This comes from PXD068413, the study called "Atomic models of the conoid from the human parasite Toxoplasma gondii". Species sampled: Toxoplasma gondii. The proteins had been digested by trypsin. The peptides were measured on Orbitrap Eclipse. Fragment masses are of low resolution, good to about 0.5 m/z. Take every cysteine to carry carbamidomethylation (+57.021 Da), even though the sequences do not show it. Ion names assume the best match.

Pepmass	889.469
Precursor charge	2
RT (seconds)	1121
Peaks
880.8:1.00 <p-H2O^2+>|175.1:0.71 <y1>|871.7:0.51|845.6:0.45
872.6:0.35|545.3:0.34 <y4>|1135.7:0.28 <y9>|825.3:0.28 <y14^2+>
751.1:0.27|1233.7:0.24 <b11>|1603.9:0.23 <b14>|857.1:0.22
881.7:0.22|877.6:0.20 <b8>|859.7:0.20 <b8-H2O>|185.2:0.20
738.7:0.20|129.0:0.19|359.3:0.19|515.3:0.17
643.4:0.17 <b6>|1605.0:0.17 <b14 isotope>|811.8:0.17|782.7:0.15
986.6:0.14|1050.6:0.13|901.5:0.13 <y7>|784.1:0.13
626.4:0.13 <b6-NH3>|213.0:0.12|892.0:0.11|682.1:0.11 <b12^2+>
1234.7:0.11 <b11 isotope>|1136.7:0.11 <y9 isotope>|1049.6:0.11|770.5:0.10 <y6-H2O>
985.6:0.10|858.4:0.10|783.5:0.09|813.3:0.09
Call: EGVSNRPHLQDELKR [very high]
Modified residues: none
Molecular formula: C74H124N26O25
Calculated mass: 1776.9231 Da
Backbone bonds with an ion: 6 of 14
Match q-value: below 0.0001
From protein: Acetyl-coenzyme A synthetase (TGME49_266640, A0A125YT21)
Precursor neutral mass: 1776.923 Da